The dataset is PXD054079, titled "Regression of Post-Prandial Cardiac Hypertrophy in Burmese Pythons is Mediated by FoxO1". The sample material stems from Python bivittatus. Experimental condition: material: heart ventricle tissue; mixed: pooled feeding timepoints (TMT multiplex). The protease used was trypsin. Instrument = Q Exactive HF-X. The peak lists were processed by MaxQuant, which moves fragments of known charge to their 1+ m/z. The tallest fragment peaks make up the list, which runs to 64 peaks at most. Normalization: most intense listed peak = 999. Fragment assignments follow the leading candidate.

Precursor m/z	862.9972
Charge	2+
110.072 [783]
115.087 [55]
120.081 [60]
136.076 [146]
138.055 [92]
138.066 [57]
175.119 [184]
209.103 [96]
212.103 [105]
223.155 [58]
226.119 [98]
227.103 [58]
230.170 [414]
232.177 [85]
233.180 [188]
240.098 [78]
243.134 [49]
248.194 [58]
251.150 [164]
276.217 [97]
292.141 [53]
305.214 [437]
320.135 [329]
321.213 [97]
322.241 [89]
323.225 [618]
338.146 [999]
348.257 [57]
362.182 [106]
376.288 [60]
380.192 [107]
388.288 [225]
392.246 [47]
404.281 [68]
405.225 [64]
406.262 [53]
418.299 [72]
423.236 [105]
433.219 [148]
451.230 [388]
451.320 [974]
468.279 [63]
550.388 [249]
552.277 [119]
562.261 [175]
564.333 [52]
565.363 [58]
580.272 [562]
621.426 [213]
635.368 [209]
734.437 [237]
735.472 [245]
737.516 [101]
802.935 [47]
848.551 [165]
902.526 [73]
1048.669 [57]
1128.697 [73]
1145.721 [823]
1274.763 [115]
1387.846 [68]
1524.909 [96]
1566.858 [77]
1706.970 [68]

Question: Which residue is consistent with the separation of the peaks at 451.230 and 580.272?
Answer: The spacing of 129.042 matches glutamate (E), whose residue mass is 129.043.

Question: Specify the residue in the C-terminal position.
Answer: Lysine [K].

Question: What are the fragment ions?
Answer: y1 +K(tmtpro) (451.320), y2 +V (550.388), y3 +A (621.426), y4 +N (735.472), y5 +L (848.551), y7 +SL (1048.669), y8 +P (1145.721), y9 +E (1274.763), y10 +L (1387.846), y11 +H (1524.909), b3 +EAH (338.146), b4 +L (451.230), b5 +E (580.272), y8-17 (1128.697), b3-18 (320.135), b4-18 (433.219), b5-18 (562.261), a4 (423.236), a5 (552.277), int AH (209.103), int HL-28 (223.155), int EP (227.103), int LE (243.134), int HL (251.150), int HLE-18 (362.182), int HLE (380.192), H immonium (110.072), whole tag (305.214)

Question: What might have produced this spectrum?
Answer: EAHLEPSLLNAVK(tmtpro)
Probability: 99%

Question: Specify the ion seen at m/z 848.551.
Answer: m/z 848.551 is assigned as y5, that is, the last 5 residues (LNAVK), charge 1+.

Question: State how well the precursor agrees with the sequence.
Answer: From the calculated m/z, 862.9969, an error of +0.3 ppm follows.

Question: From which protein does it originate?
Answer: Nestin (NES, A0A9F2R6X5), residues 552 to 564.

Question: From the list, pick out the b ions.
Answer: b3, b4 and b5.